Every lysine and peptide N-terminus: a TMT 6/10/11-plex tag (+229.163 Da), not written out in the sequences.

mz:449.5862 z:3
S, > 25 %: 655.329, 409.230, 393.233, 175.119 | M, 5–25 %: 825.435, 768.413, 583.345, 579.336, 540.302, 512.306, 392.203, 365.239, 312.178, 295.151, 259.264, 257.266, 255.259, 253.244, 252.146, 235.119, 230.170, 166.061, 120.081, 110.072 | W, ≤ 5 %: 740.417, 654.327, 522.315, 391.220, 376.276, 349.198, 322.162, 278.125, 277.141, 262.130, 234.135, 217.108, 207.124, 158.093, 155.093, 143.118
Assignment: YFDLGLPHR (prob. 0.99)
Calculated mass: 1345.7346 Da
Neutral mass: 1345.737 Da
Fragment assignments:
m/z 175.119: y1
m/z 312.178: y2
m/z 409.230: y3
m/z 522.315: y4
m/z 579.336: y5
m/z 393.233: b1
m/z 540.302: b2
m/z 655.329: b3
m/z 768.413: b4
m/z 825.435: b5
m/z 158.093: y1-17
m/z 295.151: y2-17
m/z 391.220: y3-18
m/z 392.203: y3-17
m/z 365.239: a1
m/z 512.306: a2
m/z 740.417: a4
m/z 207.124: int(PH-28)
m/z 235.119: int(PH)
m/z 110.072: immonium H
m/z 120.081: immonium F
m/z 230.170: tag ion

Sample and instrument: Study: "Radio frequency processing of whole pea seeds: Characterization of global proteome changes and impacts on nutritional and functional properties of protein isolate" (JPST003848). organism=Lathyrus oleraceus subsp. oleraceus. Peptides were generated by digestion with trypsin. What were the spectra measured on? Q Exactive.